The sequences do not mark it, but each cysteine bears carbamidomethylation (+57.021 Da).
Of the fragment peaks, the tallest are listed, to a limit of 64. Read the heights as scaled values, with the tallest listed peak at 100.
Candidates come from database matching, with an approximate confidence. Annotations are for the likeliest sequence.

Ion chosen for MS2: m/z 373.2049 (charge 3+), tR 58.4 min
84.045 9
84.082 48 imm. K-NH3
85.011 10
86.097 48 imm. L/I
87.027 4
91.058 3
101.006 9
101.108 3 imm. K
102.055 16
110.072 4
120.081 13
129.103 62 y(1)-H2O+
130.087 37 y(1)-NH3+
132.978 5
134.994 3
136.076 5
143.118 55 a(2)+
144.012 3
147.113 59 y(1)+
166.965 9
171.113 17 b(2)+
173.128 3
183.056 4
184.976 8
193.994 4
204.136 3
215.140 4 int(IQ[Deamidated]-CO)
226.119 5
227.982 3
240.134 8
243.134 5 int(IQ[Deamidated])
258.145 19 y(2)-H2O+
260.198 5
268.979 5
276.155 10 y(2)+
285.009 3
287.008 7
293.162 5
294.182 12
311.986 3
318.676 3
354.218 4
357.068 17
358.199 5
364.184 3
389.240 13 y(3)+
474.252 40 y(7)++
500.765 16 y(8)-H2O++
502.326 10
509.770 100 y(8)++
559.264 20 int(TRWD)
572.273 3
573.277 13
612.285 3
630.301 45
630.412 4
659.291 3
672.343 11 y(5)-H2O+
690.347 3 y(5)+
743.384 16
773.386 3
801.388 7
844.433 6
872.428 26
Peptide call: VATRWDIQ[Deamidated]K
Probability correct: 99%
Formula: C50H80N14O15
Cleavages seen: 6 of 8
Precursor neutral mass: 1116.593 Da
Order taken from the database: T3-R4, W5-D6

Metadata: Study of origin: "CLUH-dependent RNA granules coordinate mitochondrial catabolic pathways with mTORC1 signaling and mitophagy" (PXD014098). Taxonomy: Mus musculus. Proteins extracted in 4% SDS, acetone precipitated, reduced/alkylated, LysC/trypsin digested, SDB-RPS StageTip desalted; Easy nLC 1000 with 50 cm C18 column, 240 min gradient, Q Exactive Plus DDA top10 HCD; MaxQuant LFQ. Sample details: material: primary hepatocytes; genotype: liver-specific Cluh knockout. Protein digestion was performed with trypsin. Fragmented by HCD.